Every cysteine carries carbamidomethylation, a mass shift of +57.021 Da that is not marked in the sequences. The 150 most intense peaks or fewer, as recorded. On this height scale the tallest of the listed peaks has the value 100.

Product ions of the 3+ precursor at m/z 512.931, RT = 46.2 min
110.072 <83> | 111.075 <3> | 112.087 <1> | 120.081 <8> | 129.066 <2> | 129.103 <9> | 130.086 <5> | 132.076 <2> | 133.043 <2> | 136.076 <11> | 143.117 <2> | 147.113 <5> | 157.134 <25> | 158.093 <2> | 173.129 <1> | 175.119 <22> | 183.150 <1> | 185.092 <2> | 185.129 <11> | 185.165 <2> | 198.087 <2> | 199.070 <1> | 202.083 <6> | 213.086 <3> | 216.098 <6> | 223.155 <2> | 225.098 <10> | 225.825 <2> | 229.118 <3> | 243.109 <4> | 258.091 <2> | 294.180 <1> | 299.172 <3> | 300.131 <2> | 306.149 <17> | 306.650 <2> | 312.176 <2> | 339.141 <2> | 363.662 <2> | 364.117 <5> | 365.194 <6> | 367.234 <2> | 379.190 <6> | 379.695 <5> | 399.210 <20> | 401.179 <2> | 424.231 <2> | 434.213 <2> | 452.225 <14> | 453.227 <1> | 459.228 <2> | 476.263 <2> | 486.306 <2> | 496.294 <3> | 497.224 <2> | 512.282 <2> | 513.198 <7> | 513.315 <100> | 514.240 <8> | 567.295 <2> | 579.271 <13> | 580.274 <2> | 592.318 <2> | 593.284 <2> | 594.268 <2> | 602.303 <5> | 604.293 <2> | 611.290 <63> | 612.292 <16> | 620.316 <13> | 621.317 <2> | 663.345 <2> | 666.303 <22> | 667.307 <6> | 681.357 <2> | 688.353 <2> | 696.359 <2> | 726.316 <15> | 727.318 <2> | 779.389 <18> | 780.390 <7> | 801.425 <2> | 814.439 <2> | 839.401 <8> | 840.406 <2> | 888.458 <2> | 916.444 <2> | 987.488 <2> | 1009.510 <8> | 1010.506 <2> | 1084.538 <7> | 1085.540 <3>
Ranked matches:
1. ALTNQGLIDPDSHR (prob. 99%)
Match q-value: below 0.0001
Measured neutral mass: 1535.771 Da
Residues the ladder does not order: A1-L2, T3-Q5, G6-L7, P10-D11
Ion assignments:
  110.07 immonium H
  111.08 immonium H isotope
  112.09 immonium R-NH3
  157.13 a2
  158.09 y1-NH3
  175.12 y1
  185.09 int. DP-CO
  185.13 b2
  198.09 int. TN-H2O
  213.09 int. DP
  216.10 int. TN
  225.10 int. SH
  229.12 int. ID
  243.11 int. NQ
  299.17 int. QGL
  300.13 int. NQG
  306.15 y5 2+
  306.65 y5 2+ isotope
  312.18 y2
  363.66 y6 2+
  399.21 y3
  401.18 int. TNQG
  567.30 b6-H2O
  593.28 y5-H2O
  594.27 y5-NH3
  611.29 y5
  612.29 y5 isotope
  681.36 b7-NH3
  726.32 y6
  727.32 y6 isotope
  839.40 y7
  840.41 y7 isotope
  1009.51 y9
  1010.51 y9 isotope

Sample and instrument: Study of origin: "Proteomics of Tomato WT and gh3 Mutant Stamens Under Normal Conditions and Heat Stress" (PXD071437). The biological source of the sample is Solanum lycopersicum. Stamens ground, lysed in SDT buffer, FASP tryptic digestion, nano-UPLC coupled to Q Exactive Plus orbitrap mass spectrometer. Sample conditions: strain: Micro-Tom; material: stamens from 10 mm floral buds. Enzyme used for proteolysis: trypsin.